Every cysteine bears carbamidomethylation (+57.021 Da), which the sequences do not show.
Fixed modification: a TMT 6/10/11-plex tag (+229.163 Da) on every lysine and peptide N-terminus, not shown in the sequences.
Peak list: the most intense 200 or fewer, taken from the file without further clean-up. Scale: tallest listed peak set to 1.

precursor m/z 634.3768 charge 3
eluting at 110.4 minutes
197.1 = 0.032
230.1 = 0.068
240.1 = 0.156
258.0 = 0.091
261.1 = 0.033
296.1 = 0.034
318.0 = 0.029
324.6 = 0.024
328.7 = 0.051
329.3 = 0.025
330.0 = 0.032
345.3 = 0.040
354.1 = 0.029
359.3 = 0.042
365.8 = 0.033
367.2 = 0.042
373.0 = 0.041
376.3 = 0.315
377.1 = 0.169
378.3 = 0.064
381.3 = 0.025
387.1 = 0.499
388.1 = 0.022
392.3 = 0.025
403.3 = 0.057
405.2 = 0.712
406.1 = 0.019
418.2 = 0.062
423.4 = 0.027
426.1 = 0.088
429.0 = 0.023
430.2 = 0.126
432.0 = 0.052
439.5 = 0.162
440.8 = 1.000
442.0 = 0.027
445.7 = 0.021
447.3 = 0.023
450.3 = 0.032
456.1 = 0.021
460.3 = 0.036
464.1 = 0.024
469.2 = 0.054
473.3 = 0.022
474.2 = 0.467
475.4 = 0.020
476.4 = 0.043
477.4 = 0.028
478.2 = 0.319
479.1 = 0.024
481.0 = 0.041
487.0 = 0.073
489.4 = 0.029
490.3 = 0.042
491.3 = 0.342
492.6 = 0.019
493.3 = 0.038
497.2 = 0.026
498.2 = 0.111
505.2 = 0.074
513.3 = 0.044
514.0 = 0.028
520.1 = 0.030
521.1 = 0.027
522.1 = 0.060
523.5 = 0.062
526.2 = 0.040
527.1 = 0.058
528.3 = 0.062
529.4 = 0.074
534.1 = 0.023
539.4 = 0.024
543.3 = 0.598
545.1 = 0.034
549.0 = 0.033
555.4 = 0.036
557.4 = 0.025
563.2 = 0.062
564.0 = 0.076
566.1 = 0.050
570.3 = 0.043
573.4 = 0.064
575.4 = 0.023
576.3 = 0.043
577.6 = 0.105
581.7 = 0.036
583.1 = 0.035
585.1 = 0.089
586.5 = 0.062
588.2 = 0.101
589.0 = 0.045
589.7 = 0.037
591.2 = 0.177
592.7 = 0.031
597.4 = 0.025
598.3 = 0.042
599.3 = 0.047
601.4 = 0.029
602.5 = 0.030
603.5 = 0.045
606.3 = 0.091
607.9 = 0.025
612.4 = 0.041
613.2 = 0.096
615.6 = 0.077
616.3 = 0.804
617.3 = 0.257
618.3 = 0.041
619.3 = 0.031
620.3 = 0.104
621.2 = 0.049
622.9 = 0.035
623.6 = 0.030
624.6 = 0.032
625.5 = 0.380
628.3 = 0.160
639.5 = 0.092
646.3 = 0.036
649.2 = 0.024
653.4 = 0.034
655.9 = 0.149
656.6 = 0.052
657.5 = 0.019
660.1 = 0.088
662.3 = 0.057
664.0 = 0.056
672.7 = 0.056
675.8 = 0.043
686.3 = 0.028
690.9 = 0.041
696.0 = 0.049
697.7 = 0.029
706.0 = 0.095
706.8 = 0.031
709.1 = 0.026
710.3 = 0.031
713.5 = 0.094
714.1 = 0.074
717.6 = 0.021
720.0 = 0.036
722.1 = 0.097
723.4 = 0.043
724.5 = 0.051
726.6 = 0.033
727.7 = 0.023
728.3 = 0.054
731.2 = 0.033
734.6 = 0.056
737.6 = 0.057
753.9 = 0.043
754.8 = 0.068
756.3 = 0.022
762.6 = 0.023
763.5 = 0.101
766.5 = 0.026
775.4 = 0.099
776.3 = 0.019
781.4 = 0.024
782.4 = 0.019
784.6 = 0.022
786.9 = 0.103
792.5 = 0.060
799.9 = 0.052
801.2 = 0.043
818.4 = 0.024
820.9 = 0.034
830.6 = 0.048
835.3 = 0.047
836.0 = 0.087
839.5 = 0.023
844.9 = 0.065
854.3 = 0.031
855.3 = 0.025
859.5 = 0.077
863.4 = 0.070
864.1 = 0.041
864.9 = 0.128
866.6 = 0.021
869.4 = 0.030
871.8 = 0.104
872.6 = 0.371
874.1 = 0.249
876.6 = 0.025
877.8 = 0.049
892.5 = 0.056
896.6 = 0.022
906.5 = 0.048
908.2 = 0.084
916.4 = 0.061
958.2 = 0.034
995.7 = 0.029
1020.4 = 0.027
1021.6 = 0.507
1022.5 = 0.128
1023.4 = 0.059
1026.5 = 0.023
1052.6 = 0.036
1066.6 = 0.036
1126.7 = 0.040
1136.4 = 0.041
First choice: VFDAIMN[+0.9840]FKK (99%)
Modifications: deamidation on N7
Molecular formula: C81[13C]12H148N15[15N]3O21S
Theoretical neutral mass: 1900.1101 Da
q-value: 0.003
Measured neutral mass: 1900.109 Da
Residues whose order the peaks leave open: none
Assigned peaks:
329.3,b1
376.3,y1
440.8,y3^2
498.2,y4^2
585.1,b8^2
591.2,b3
620.3,y6^2
655.9,y7^2
713.5,y8^2
763.5,b9^2
775.4,b5
776.3,b5 M+1
786.9,y9^2
906.5,b6
995.7,y4
1021.6,b7
1022.5,b7 M+1
1126.7,y5

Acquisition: organism=Homo sapiens. Sample details: fraction: 5. Proteins were digested with trypsin. Instrument: Orbitrap Fusion Lumos; fragmentation: CID. Fragment tolerance: 0.5 m/z.